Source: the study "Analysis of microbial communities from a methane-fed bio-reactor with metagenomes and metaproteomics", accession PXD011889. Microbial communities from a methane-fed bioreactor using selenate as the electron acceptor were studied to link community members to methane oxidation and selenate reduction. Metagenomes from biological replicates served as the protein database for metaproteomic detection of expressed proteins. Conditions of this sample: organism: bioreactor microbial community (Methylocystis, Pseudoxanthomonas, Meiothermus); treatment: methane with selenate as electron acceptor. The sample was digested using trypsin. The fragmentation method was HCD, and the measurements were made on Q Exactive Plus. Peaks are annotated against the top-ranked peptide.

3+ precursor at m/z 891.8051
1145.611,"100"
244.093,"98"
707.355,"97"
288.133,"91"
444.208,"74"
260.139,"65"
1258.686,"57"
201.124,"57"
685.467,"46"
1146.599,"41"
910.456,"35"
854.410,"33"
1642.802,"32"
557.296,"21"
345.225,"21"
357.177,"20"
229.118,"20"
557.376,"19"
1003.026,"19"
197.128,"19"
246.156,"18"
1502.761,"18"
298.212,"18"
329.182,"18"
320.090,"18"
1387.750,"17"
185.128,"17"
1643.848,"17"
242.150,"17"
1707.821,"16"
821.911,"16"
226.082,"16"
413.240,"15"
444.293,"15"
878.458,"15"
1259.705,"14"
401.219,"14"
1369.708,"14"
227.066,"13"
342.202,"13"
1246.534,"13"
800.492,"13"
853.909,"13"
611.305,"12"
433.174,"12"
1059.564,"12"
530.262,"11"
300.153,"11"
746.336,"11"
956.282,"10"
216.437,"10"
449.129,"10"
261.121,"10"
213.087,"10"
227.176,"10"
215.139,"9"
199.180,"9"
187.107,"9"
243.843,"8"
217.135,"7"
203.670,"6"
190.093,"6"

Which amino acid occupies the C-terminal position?
R (arginine).

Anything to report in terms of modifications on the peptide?
Yes, the following: oxidation on M11.

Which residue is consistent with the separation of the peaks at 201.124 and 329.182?
The peaks are 128.058 apart, matching glutamine (Q) with residue mass 128.059.

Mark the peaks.
1145.611 is y10 | 444.208 is b4 | 1258.686 is y11 | 201.124 is b2 | 685.467 is y6 | 910.456 is y16^2 | 557.296 is b5 | 345.225 is y3 | 357.177 is int LQD | 557.376 is y5 | 246.156 is y2 | 1502.761 is y13 | 298.212 is int IIA | 329.182 is b3 | 320.090 is int GM[Oxidation]D | 1387.750 is y12 | 821.911 is y15-64^2 | 413.240 is int DIIA | 444.293 is y4 | 878.458 is y16-64^2 | 1369.708 is y12-18 | 342.202 is int DII | 800.492 is y7 | 853.909 is y15^2 | 433.174 is int LGM[Oxidation]D | 449.129 is int GM[Oxidation]DE

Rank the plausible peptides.
SLQDIIAILGM[Oxidation]DELSEEDKLVVAR
Posterior probability: 99%

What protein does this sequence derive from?
ATP synthase subunit beta (atpD, A0A9W6GXF4, Methylocystis echinoides), residues 383 to 406; number of other genes with the same peptide: 1.

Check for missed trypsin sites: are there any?
Uncut after K19; total 1.

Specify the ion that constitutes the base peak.
The identity of the m/z 1145.611 peak is y10: the last 10 residues (SEEDKLVVAR), charge 1+.

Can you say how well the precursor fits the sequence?
Computed m/z 891.8054, giving -0.3 ppm error.